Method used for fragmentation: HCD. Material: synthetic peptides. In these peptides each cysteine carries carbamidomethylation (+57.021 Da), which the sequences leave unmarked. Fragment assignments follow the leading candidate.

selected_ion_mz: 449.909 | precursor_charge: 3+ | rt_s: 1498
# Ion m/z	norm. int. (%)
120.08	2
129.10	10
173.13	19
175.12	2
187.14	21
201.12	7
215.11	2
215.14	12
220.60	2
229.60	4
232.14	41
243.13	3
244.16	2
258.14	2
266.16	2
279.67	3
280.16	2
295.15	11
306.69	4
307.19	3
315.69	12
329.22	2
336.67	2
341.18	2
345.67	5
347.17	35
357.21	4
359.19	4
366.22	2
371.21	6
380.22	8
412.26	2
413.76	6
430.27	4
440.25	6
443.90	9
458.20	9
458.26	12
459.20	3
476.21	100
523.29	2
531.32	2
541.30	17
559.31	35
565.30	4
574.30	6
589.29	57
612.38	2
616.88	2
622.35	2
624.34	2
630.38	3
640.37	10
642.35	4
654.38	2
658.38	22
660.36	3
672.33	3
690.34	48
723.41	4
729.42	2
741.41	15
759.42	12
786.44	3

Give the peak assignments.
{"y1 +R": 175.12, "y2 +G": 232.14, "y3 +D": 347.17, "y4 +E": 476.21, "y5 +L": 589.29, "y5++": 295.15, "y6 +T": 690.34, "y6++": 345.67, "y10++": 574.30, "b2 +SL": 201.12, "b3 +K": 329.22, "b4 +E": 458.26, "b5 +T": 559.31, "b5++": 280.16, "b6 +V": 658.38, "b7 +T": 759.42, "b7++": 380.22, "y2-NH3": 215.11, "y4-H2O": 458.20, "y4-H2O++": 229.60, "y6-H2O": 672.33, "y6-H2O++": 336.67, "y10-H2O++": 565.30, "b4-H2O": 440.25, "b5-H2O": 541.30, "b6-H2O": 640.37, "b7-H2O": 741.41, "b7-H2O++": 371.21, "a2": 173.13, "a4": 430.27, "a5": 531.32, "a6": 630.38, "precursor-H2O+++": 443.90, "TL-CO internal": 187.14, "TL internal": 215.14, "LE internal": 243.13, "KE internal": 258.14, "KET-H2O internal": 341.18, "KET internal": 359.19}

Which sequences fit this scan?
SLKETVTLEDGR (very high, 99%)

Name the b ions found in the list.
b2, b3, b4, b5, b6 and b7.

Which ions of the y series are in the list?
y1, y2, y3, y4, y5, y6 and y10.

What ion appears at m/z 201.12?
At m/z 201.12: b2, corresponding to the first 2 residues (SL), charge 1+.